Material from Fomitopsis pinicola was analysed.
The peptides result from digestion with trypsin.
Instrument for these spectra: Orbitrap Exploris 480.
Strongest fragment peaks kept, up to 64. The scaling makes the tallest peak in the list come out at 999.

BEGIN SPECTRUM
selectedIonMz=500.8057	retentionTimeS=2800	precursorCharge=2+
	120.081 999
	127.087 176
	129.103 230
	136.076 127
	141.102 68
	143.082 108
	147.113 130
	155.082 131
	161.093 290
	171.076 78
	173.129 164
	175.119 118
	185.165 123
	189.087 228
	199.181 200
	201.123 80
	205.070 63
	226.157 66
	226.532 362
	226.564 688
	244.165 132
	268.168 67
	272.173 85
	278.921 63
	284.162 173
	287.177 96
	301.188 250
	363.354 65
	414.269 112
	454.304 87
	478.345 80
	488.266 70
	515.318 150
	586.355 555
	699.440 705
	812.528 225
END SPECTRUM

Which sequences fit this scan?
1. TSIIATIGPK | 99%

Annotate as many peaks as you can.
y1 147.113, y2 244.165, y3 301.188, y4 414.269, y5 515.318, y6 586.355, y7 699.440, y8 812.528, b2 189.087, y1-H2O 129.103, y2-H2O 226.157, b2-H2O 171.076, b3-H2O 284.162, a2 161.093, internal GP-CO 127.087, internal GP 155.082, internal SI-CO 173.129, internal SI 201.123, internal IGP 268.168

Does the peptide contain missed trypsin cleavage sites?
No, none.

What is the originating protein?
Pyruvate kinase (DAEQUDRAFT_720347, A0A165UMB0, Daedalea quercina), residues 34 to 43; number of other genes with the same peptide: 1.